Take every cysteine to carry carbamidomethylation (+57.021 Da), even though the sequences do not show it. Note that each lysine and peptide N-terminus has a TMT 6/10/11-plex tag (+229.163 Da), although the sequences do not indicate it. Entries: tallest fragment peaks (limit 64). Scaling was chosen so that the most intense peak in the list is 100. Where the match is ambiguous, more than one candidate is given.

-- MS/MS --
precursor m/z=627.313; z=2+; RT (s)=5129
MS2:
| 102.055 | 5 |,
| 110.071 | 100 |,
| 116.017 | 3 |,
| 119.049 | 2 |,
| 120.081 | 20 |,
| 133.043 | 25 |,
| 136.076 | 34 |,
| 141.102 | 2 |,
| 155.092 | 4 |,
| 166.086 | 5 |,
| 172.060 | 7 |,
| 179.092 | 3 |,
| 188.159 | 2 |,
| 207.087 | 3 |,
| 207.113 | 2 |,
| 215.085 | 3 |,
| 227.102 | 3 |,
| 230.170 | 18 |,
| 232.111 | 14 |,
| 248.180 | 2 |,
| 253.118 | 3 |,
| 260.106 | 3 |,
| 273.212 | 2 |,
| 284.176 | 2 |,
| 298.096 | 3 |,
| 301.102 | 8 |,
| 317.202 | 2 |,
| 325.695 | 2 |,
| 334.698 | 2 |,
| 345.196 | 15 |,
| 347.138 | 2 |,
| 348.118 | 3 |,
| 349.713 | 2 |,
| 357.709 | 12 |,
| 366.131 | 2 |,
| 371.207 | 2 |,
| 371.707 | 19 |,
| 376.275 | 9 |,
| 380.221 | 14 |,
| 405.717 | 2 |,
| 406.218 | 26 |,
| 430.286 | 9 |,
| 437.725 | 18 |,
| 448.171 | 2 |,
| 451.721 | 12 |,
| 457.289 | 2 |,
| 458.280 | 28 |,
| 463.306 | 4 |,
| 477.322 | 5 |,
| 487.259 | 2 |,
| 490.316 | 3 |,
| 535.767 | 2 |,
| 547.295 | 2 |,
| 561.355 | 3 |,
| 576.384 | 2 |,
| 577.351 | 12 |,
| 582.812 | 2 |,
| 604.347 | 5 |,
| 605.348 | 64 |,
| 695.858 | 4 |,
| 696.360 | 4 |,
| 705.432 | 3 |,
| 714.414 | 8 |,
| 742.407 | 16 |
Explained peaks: 166.086: y1, 253.118: y2, 345.196: b1, 458.280: b2, 605.348: b3, 742.407: b4, 371.707: b4^2+, 451.721: b5^2+, 535.767: b7-18^2+, 317.202: a1, 430.286: a2, 577.351: a3, 714.414: a4, 232.111: CV-28 internal, 260.106: CV internal, 298.096: HC internal, 347.138: CVS internal, 110.071: imm. H, 120.081: imm. F, 133.043: imm. C(cam), 230.170: intact tag
Possible peptides: {"DLFHCVSF": "very strong, 99%"}
PTMs: only the fixed ones
Monoisotopic mass: 1252.6113 Da
Explained intensity: 63%
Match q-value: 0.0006
Protein: Alpha-2-macroglobulin (A2M, Q7SIH1)
Organism: Bos taurus
Stretches of unproven order: none

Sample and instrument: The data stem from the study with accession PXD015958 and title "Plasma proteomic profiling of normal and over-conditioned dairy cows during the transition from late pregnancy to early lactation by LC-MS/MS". The sample derives from Bos taurus. Conditions of this sample: strain: Holstein; material: blood plasma. Peptides were produced with trypsin as the protease. The measurements were made on Q Exactive Plus.